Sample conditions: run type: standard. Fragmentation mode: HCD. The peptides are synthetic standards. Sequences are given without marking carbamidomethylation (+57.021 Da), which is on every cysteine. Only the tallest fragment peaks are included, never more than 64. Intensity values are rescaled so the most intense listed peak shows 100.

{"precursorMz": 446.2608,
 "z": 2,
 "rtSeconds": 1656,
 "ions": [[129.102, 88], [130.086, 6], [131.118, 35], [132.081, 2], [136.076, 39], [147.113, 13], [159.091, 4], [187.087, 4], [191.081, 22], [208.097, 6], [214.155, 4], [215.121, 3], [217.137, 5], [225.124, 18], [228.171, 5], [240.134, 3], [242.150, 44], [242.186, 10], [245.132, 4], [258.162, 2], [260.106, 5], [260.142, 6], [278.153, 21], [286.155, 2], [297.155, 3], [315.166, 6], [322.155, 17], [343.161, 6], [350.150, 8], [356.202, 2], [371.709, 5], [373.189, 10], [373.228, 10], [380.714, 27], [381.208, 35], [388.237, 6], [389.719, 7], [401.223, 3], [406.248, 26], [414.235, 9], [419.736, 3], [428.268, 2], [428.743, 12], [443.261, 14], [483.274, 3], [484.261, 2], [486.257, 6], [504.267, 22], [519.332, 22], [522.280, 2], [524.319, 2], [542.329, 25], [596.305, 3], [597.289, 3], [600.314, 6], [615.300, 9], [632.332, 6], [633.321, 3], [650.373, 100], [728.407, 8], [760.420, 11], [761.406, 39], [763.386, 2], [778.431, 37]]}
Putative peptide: IQMLKMK - secure
Elemental formula: C39H74N10O9S2
Calculated monoisotopic mass: 890.5082 Da
Observed mass: 890.507 Da
Interpreted peaks: 147.113 -> y_1, 278.153 -> y_2, 406.248 -> y_3, 519.332 -> y_4, 650.373 -> y_5, 778.431 -> y_6, 389.719 -> y_6²⁺, 242.150 -> b_2, 373.189 -> b_3, 129.102 -> y_1-H2O, 130.086 -> y_1-NH3, 260.142 -> y_2-H2O, 388.237 -> y_3-H2O, 761.406 -> y_6-NH3, 381.208 -> y_6-NH3²⁺, 225.124 -> b_2-NH3, 214.155 -> a_2, 217.137 -> internal ML-CO, 242.186 -> internal LK, 245.132 -> internal ML, 260.106 -> internal QM, 373.228 -> internal MLK, 504.267 -> internal MLKM